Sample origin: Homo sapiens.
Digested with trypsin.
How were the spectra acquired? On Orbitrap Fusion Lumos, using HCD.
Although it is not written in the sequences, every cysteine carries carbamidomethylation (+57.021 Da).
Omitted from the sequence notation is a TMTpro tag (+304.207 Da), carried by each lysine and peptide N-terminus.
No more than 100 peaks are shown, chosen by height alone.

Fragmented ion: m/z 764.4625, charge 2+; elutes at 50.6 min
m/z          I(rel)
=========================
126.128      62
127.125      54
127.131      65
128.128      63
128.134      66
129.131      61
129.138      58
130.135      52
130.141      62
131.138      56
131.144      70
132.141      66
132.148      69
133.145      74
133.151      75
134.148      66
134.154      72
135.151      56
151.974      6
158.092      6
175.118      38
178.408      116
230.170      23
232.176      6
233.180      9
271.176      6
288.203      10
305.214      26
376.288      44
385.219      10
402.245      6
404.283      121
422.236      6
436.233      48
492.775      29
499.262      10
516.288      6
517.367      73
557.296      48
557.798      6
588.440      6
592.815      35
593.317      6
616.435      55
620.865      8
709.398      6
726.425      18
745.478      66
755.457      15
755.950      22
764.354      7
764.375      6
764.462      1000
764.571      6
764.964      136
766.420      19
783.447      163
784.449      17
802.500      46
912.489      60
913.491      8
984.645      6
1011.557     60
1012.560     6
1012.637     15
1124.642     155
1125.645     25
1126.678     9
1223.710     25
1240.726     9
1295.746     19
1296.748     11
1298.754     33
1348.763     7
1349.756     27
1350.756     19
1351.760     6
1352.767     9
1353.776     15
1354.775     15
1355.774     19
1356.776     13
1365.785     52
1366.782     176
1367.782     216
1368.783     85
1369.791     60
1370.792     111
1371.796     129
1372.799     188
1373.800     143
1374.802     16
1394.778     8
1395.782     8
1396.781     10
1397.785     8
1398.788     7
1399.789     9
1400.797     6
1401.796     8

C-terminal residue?
R, that is, arginine.

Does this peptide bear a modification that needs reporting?
No, there is none to report.

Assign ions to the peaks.
prec²⁺ (764.462), y7 (783.447), y10 (1124.642), prec²⁺+i (764.964), b1 (404.283), reporter ion (133.151), reporter ion (133.145), b2 (517.367), reporter ion (134.154), reporter ion (131.144), reporter ion (132.148), reporter ion (134.148), reporter ion (128.134), reporter ion (132.141), b4 (745.478), reporter ion (127.131), reporter ion (128.128), reporter ion (130.141), reporter ion (126.128), reporter ion (129.131), y9 (1011.557), y8 (912.489), reporter ion (129.138), reporter ion (135.151), reporter ion (131.138), b3 (616.435), reporter ion (127.125), reporter ion (130.135), b5 (802.500), a1 (376.288), y1 (175.118), tag ion (305.214), y10+i (1125.645), prec-NH3²⁺ (755.950), y7-NH3 (766.420), y6 (726.425), y7+i (784.449), prec-H2O²⁺ (755.457), b7 (1012.637), y3-NH3 (385.219), y4-NH3 (499.262), y2 (288.203), b9 (1240.726), b8 (1126.678), y8+i (913.491), y1-NH3 (158.092), y9+i (1012.560), y3 (402.245), a7 (984.645), y6-NH3 (709.398), a3 (588.440), y2-NH3 (271.176), y4 (516.288)

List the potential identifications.
VLVEGPLNNLR
Estimated probability: 0.99

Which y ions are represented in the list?
y1, y2, y3, y4, y6, y7, y8, y9 and y10.

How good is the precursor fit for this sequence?
The computed m/z is 764.4625; the error is therefore 0.0 ppm.

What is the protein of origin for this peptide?
Regulator of nonsense transcripts 1 (UPF1, Q92900), residues 908 to 918.

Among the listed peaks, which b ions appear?
b1, b2, b3, b4, b5, b7, b8 and b9.